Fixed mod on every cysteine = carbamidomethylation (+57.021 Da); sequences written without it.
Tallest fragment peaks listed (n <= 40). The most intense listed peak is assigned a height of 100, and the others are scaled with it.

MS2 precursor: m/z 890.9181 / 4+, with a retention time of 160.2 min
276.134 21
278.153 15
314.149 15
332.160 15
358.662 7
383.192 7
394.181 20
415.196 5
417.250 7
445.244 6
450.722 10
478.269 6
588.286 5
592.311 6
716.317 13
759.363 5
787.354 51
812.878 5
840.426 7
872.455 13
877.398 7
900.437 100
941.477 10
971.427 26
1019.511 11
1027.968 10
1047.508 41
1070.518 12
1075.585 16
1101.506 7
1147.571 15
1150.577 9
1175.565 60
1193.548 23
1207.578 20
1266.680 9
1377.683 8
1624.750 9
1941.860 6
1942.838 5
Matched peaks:
y2 +MK 278.153
y4 +SI 478.269
y5 +N 592.311
y7 +TF 840.426
y8 +T 941.477
y9 +E 1070.518
y10 +H 1207.578
y12 +GI 1377.683
y14 +SC 1624.750
y14(2+) 812.878
y15(2+) +E 877.398
y17 +GM 1941.860
y17(2+) 971.427
y18(2+) +L 1027.968
y19(2+) +F 1101.506
y21(2+) +PS 1193.548
b5 716.317
b5(2+) 358.662
b6 +A 787.354
b6(2+) 394.181
b7 +L 900.437
b7(2+) 450.722
b8 +F 1047.508
b9 +Q 1175.565
b9(2+) 588.286
a6 759.363
a8 1019.511
a9 1147.571
int(FQ) 276.134
int(PSF-H2O) 314.149
int(PSF) 332.160
int(PSFL) 445.244
First choice: (+26.02)-FRCPEALFQPSFLGMESCGIHETTFNSIMK
Match confidence: 85%
PTMs: an acetaldehyde adduct on the N-terminus; Calculated mass: 3559.6397 Da; Mass error: +1.0 ppm; Matched intensity: 89%; Bond coverage: 18 of 29; Stretches of unproven order: F1-E5, P10-S11, G14-M15, S17-C18, G19-I20, T24-F25, S27-I28, M29-K30

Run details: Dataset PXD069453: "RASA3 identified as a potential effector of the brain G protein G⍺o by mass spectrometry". This sample is of Mus musculus origin. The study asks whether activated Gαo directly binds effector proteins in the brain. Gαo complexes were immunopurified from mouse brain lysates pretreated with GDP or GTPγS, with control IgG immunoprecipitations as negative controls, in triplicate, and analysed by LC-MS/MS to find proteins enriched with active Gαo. Sample details: material: whole brain lysate immunoprecipitate; treatment: control IgG IP; extract: gel plug in-gel tryptic digest. Enzyme used for proteolysis: trypsin. Data were collected on Q Exactive Plus.